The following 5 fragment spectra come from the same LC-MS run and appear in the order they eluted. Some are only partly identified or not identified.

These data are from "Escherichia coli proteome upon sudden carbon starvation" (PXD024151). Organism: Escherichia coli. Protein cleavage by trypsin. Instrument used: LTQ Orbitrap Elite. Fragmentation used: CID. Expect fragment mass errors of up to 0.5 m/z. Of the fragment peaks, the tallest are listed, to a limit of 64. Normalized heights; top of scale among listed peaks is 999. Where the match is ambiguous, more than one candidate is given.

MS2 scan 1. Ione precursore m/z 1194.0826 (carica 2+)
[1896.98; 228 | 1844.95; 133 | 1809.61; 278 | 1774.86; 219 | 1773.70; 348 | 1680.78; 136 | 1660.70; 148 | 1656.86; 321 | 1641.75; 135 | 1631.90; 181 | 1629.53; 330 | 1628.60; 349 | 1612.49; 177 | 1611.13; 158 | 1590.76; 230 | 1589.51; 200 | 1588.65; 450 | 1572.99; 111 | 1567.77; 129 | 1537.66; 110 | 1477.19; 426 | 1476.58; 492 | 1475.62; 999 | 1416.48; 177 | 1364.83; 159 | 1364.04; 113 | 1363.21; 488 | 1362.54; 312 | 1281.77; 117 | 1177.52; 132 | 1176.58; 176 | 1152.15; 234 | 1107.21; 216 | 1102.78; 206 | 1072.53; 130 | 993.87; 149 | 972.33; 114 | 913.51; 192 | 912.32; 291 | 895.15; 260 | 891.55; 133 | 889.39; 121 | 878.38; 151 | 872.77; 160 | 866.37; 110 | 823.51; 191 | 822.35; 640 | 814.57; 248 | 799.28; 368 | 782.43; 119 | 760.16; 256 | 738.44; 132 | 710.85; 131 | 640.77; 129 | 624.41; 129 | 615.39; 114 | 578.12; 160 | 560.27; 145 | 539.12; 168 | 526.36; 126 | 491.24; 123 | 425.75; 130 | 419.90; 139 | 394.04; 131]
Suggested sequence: AEAGDVANAILDGTD[-18.0106]AVMLSGESAK
Confidence: 0.15
Next best: AEAGDVANAILD[-18.0106]GTDAVMLSGESAK [0.10]; AEAGDVANAILDGT[-18.0106]DAVMLSGESAK [0.10]; something unlisted [0.65]
Same sequence; the site is what is uncertain.
Peaks accounted for (top candidate): 491.24 [y_5+], 578.12 [y_6+], 822.35 [y_8+], 624.41 [y_13++], 1362.54 [y_14+], 1475.62 [y_15+], 738.44 [y_15++], 1588.65 [y_16+], 1773.70 [y_18+], 1844.95 [y_19+], 972.33 [y_20++], 799.28 [b_9+], 912.32 [b_10+], 560.27 [y_6-H2O+], 615.39 [y_13-H2O++], 1641.75 [y_17-H2O+], 878.38 [y_18-H2O++], 1537.66 [a_17+], 823.51 [y_8+ M+1], 913.51 [b_10+ M+1], 1476.58 [y_15+ M+1], 1589.51 [y_16+ M+1], 1774.86 [y_18+ M+1]

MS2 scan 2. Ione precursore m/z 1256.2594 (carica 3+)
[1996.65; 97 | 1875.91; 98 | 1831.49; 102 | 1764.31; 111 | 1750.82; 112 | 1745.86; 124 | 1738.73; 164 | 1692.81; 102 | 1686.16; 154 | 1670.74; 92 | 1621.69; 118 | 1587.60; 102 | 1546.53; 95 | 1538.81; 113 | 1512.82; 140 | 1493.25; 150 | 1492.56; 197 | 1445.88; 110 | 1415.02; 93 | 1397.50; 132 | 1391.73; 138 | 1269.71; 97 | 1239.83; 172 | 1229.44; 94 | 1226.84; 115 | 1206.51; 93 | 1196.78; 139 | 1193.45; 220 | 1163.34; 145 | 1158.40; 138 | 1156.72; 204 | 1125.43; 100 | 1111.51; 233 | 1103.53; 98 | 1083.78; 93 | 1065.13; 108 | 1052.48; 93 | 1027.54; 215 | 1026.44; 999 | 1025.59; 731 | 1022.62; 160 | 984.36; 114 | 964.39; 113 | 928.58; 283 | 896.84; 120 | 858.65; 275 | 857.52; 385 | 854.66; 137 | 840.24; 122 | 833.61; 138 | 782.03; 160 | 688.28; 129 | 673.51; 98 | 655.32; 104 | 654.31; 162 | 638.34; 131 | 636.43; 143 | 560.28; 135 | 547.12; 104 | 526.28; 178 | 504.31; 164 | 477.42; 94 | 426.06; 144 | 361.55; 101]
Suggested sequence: ADPLEQGAGDQGLM[+15.9949]FGYATN[+0.9840]ETDVLMPAPITYAHR
Confidence: 0.50
Next best: ADPLEQGAGDQ[+0.9840]GLM[+15.9949]FGYATNETDVLMPAPITYAHR [0.15]; ADPLEQ[+0.9840]GAGDQGLM[+15.9949]FGYATNETDVLMPAPITYAHR [0.10]; something unlisted [0.25]
Same sequence; the site is what is uncertain.
Peaks accounted for (top candidate): 857.52 [y_7+], 928.58 [y_8+], 1025.59 [y_9+], 1156.72 [y_10+], 1269.71 [y_11+], 1493.25 [y_27++], 1621.69 [y_30++], 1686.16 [y_31++], 526.28 [b_5+], 654.31 [b_6+], 1692.81 [b_32++], 1111.51 [a_12+ or y_20++]

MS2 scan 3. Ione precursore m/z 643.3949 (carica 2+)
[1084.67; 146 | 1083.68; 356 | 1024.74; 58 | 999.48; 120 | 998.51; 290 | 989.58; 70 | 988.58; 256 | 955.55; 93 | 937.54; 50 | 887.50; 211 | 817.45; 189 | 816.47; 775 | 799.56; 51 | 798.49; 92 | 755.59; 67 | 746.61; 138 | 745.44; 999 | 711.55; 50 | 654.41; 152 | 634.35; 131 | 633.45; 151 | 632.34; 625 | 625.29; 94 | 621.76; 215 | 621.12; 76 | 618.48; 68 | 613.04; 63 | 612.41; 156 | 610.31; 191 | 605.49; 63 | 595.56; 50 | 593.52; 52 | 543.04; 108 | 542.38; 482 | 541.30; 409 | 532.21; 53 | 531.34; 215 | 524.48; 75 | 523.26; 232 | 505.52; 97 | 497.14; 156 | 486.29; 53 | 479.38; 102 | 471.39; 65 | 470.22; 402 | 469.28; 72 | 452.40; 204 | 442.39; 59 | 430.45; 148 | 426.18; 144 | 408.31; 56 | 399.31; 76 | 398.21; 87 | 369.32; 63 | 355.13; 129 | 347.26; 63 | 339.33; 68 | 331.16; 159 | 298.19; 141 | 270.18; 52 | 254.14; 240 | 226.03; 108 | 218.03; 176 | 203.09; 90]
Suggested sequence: TTLT[-18.0106]AAITTVLAK
Confidence: 0.60
Next best: TT[-18.0106]LTAAITTVLAK [0.05]; T[-18.0106]TLTAAITTVLAK [0.05]; something unlisted [0.30]
Same sequence; the site is what is uncertain.
Peaks accounted for (top candidate): 218.03 [y_2+], 331.16 [y_3+], 531.34 [y_5+], 632.34 [y_6+], 745.44 [y_7+], 816.47 [y_8+], 887.50 [y_9+], 1083.68 [y_11+], 542.38 [y_11++], 203.09 [b_2+], 470.22 [b_5+], 541.30 [b_6+], 654.41 [b_7+], 955.55 [b_10+], 798.49 [y_8-H2O+], 298.19 [b_3-H2O+], 523.26 [b_6-H2O+], 937.54 [b_10-H2O+], 471.39 [b_5+ M+1], 532.21 [y_5+ M+1], 633.45 [y_6+ M+1], 746.61 [y_7+ M+1], 799.56 [y_8-H2O+ M+1], 817.45 [y_8+ M+1], 1084.67 [y_11+ M+1]

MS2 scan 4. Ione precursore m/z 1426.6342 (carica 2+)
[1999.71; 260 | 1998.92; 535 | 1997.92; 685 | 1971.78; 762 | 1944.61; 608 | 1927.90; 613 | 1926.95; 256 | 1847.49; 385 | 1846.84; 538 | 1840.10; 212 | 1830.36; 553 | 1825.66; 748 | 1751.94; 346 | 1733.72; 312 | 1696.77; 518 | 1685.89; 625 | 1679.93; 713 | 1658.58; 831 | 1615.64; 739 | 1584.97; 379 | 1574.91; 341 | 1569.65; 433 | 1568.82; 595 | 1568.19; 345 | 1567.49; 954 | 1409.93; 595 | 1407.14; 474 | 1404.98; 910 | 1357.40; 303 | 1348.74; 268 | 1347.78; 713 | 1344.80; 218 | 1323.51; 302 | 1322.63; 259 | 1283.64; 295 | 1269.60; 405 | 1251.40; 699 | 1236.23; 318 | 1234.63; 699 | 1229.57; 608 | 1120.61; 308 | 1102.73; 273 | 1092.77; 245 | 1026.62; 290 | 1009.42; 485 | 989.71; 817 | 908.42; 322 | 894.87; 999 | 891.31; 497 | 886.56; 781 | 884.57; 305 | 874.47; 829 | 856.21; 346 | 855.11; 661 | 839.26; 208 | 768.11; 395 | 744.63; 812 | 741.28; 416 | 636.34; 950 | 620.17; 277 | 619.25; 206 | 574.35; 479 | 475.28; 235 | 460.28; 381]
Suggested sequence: DGNYGYNAATEEYGNMIDMGILDPTK
Confidence: 0.90
Monoisotopic mass: 2851.2317 Da; Mass error: +7.8 ppm; Taxon: Escherichia coli; Residues whose order the peaks leave open: D1-N3, Y4-A8, N15-M16, M19-L22, D23-K26
Peaks accounted for: 460.28 [y_4+], 874.47 [y_8+], 989.71 [y_9+], 1102.73 [y_10+], 1347.78 [y_12+], 1404.98 [y_13+], 1567.49 [y_14+], 1696.77 [y_15+], 1825.66 [y_16+], 1926.95 [y_17+], 1997.92 [y_18+], 1283.64 [y_23++], 855.11 [b_8+], 908.42 [b_9-H2O+], 1009.42 [b_10-H2O+], 856.21 [b_8+ M+1], 1348.74 [y_12+ M+1], 1998.92 [y_18+ M+1]

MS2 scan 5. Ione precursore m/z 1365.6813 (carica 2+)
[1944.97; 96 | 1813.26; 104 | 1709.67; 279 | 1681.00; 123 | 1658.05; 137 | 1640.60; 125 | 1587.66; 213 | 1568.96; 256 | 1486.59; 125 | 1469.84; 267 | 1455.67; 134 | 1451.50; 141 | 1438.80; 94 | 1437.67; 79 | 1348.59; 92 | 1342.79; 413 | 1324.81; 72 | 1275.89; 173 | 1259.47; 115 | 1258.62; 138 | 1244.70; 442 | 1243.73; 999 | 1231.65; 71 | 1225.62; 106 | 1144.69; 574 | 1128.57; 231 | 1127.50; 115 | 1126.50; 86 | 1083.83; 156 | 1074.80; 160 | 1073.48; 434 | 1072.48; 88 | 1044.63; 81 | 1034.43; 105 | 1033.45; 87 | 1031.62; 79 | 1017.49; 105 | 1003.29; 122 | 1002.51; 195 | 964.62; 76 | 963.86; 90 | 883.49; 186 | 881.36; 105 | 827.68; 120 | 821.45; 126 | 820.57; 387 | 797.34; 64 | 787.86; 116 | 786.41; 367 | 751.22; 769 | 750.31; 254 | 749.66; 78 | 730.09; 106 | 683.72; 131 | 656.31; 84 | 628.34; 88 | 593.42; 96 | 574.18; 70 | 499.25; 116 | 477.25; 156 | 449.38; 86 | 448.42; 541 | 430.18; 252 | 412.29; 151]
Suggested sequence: NMITGAAQ[+0.9840]MDGAILVVAATDGPMPQTR
Confidence: 0.50
Next best: N[+0.9840]MITGAAQMDGAILVVAATDGPMPQTR [0.10]; NMITGAAQMDGAILVVAATDGPMPQTR as its M+1 isotope [0.05]; something unlisted [0.35]
Peaks accounted for (top candidate): 786.41 [y_7+], 1002.51 [y_9+], 1073.48 [y_10+], 1144.69 [y_11+], 1243.73 [y_12+], 1342.79 [y_13+], 1455.67 [y_14+], 1568.96 [y_15+], 820.57 [y_16++], 1072.48 [y_21++], 1034.43 [b_10+], 1275.89 [b_13+], 1658.05 [b_17+], 1944.97 [b_20+], 883.49 [y_8-H2O+], 1225.62 [y_12-H2O+], 1324.81 [y_13-H2O+], 1437.67 [y_14-H2O+], 1438.80 [y_14-NH3+], 499.25 [b_5-H2O+], 1017.49 [b_10-NH3+], 1258.62 [b_13-NH3+], 1469.84 [b_15-H2O+], 1244.70 [y_12+ M+1], 1259.47 [b_13-NH3+ M+1]